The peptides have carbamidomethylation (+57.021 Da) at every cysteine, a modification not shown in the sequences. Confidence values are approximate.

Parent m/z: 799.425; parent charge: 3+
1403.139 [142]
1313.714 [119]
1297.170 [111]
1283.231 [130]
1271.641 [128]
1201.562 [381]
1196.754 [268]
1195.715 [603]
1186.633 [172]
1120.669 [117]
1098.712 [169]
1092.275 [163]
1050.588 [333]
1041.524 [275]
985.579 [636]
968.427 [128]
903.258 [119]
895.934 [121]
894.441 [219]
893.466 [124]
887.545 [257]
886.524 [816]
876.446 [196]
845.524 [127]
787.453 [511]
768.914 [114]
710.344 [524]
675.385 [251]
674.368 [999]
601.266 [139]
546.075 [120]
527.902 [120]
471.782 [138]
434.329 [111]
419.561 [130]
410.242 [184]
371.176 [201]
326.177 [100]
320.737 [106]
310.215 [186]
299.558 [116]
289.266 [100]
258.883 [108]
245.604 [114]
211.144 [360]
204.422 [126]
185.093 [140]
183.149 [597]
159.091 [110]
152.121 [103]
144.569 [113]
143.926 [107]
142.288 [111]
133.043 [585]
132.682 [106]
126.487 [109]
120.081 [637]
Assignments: 674.368 (y(6)), 787.453 (y(7)), 886.524 (y(8)), 985.579 (y(9)), 1195.715 (y(11)), 211.144 (b(2)), 410.242 (b(4)), 710.344 (b(7)), 894.441 (b(9)), 183.149 (a(2)), 185.093 (internal PS), 371.176 (internal CPL), 120.081 (F immonium), 133.043 (C(cam) immonium)
Proposed peptide: PIAQN[Deamidated]NAPSFCPLVVLPSLTEK
Chance of being right: 45%
Lower-ranked matches: PIAQNN[Deamidated]APSFCPLVVLPSLTEK [40%]; PIAQ[Deamidated]NNAPSFCPLVVLPSLTEK [5%]
Positional isomers that this scan does not fully resolve.
Protein: Thyroglobulin (TG, P01266)
Residues: 2066-2087
Measured neutral mass: 2395.253 Da

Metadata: Taxon: Homo sapiens. Digestion of the proteins employed trypsin. The experiment used HCD for fragmentation.